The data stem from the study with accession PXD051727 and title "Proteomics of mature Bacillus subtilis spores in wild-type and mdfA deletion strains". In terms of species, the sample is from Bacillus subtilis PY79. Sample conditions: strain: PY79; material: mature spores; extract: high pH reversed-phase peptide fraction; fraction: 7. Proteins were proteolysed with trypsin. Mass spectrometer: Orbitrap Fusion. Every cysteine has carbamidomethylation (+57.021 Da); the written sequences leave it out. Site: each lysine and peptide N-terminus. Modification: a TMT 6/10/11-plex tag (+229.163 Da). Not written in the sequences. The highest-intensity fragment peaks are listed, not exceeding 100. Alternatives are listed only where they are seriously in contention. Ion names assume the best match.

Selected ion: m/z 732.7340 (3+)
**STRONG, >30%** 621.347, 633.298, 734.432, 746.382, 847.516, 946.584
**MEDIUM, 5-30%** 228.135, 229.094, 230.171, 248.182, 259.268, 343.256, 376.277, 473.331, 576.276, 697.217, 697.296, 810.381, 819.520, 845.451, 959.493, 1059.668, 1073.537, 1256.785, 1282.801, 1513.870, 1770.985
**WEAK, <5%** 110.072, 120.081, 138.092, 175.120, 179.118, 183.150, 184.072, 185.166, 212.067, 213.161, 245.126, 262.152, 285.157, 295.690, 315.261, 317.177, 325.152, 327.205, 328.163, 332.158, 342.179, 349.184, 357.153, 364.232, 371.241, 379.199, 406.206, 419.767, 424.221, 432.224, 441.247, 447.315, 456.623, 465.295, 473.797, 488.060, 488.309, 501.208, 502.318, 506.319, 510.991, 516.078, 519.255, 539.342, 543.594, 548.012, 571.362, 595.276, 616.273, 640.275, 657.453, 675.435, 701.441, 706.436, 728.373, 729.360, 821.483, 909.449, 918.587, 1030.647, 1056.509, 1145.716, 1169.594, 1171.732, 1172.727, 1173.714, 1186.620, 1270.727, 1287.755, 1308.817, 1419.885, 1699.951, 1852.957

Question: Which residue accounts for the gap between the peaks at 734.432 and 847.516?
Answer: The two peaks differ by 113.084; this matches leucine or isoleucine (L/I), residue mass 113.084.

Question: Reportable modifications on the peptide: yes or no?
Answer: Yes, the peptide has oxidation on M15.

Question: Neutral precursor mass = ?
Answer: The m/z less the proton mass (1.00728), all multiplied by 3, is 2195.180 Da.

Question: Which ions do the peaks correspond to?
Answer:
175.12 → y1
185.17 → internal-IV-28
213.16 → internal-IV
228.14 → internal-LN
229.09 → internal-NN
230.17 → intact tag
245.13 → y2-17
262.15 → y2
315.26 → a1
327.21 → internal-VLN
328.16 → internal-NNV
332.16 → y3-17
342.18 → internal-LNN
343.26 → b1
349.18 → y3
432.22 → y4-64
441.25 → internal-VLNN
488.31 → b2-18
506.32 → b2
519.26 → y5-64
576.28 → y6-64
621.35 → b3
633.30 → y7-64
640.28 → y6
697.30 → y7
706.44 → a4
734.43 → b4
746.38 → y8-64
810.38 → y8
819.52 → a5
845.45 → y9-64
847.52 → b5
909.45 → y9
918.59 → a6
946.58 → b6
959.49 → y10-64
1059.67 → b7
1073.54 → y11-64
1145.72 → a8
1173.71 → b8
1186.62 → y12-64
1270.73 → b9-17
1287.76 → b9

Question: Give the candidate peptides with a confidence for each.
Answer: IYDLIVLNNVLGGSM(+15.99)SSR, almost certain, 99%

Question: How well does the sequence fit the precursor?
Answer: Taking 732.7347 as the calculated m/z, the error equals -1.0 ppm.

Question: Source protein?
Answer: Uncharacterized zinc protease YmxG (ymxG, Q04805), residues 251 to 268.

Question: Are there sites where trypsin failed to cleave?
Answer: The peptide contains none.

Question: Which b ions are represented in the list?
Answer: b1, b2, b3, b4, b5, b6, b7, b8 and b9.